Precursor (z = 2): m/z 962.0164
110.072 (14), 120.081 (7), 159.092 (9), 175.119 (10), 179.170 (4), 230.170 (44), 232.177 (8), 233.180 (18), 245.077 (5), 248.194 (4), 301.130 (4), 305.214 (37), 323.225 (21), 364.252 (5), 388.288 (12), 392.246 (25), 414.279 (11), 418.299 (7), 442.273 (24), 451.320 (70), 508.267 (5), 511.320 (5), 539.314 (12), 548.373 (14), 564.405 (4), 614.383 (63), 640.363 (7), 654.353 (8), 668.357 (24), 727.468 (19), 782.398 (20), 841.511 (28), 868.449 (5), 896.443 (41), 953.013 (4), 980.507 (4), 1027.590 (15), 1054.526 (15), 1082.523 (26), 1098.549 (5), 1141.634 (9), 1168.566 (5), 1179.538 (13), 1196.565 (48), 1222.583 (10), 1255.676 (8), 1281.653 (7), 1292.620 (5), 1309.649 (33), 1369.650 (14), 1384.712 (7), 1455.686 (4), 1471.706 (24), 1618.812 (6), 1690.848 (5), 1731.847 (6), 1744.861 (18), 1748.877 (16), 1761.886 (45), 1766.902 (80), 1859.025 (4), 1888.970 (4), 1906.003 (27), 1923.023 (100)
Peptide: (+304.21)-SFENNWNIYK(+304.21)
Est. probability: 0.99
Modifications: a TMTpro tag on the N-terminus and a TMTpro tag on K10
Chemical formula: C77[13C]14H133N17[15N]4O24
Calculated mass: 1922.0183 Da
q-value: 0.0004
Protein: ATP-dependent 6-phosphofructokinase (PFKL, A0A9F2WGE2)
Position in protein: 348-357
Taxon: Python bivittatus
Labelled peaks:
110.072 14 none
120.081 7 immonium F
159.092 9 immonium W
175.119 10 none
179.170 4 none
230.170 44 none
232.177 8 none
233.180 18 none
245.077 5 none
248.194 4 none
301.130 4 internal NW
305.214 37 intact tag
323.225 21 none
364.252 5 a1
388.288 12 none
392.246 25 b1
414.279 11 none
418.299 7 none
442.273 24 none
451.320 70 y1
508.267 5 none
511.320 5 a2
539.314 12 b2
548.373 14 none
564.405 4 none
614.383 63 y2
640.363 7 a3
654.353 8 none
668.357 24 b3
727.468 19 y3
782.398 20 b4
841.511 28 y4
868.449 5 a5
896.443 41 b5
953.013 4 parent-H2O(2+)
980.507 4 none
1027.590 15 y5
1054.526 15 a6
1082.523 26 b6
1098.549 5 none
1141.634 9 y6
1168.566 5 a7
1179.538 13 b7-NH3
1196.565 48 b7
1222.583 10 none
1255.676 8 y7
1281.653 7 a8
1292.620 5 b8-NH3
1309.649 33 b8
1369.650 14 none
1384.712 7 y8
1455.686 4 b9-NH3
1471.706 24 none
1618.812 6 none
1690.848 5 none
1731.847 6 none
1744.861 18 none
1748.877 16 none
1761.886 45 none
1766.902 80 none
1859.025 4 none
1888.970 4 none
1906.003 27 none
1923.023 100 parent

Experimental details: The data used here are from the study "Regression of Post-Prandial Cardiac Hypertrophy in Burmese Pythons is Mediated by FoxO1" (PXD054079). This sample is of Python bivittatus origin. Conditions of this sample: material: heart ventricle tissue; mixed: pooled feeding timepoints (TMT multiplex). Digestion: trypsin. Source instrument: Q Exactive HF-X. Where isotope peaks gave a fragment's charge, it was converted to its singly charged m/z.